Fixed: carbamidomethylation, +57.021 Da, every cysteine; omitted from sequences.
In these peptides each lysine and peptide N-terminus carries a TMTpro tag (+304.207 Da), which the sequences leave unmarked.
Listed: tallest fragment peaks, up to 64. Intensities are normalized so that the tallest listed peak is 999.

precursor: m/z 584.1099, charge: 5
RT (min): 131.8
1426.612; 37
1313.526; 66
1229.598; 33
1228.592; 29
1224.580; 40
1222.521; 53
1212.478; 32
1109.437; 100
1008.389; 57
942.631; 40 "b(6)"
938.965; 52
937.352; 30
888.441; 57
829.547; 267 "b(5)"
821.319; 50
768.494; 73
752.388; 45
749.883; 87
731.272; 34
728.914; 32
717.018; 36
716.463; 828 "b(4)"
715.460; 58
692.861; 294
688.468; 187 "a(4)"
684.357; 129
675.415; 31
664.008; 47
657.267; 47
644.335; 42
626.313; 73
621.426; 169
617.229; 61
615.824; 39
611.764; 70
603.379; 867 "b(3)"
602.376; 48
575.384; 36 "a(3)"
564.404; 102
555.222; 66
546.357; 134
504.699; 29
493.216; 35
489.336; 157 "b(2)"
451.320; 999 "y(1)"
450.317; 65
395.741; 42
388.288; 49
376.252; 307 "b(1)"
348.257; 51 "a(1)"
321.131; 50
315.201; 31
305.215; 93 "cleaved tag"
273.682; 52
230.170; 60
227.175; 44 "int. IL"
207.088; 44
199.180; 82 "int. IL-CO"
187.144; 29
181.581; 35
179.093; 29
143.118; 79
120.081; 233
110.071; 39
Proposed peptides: {"AINILLEGNSDTTSWETVGCK": "90%"}
Precursor mass error: -2.2 ppm; Share of listed intensity explained: 55%; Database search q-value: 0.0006; Organism: Homo sapiens; Observed mass: 2915.513 Da; Stretches of unproven order: E7-C20

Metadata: Organism(s): Homo sapiens. Protease used: trypsin. The spectra come from Orbitrap Fusion Lumos, and fragmentation was by HCD.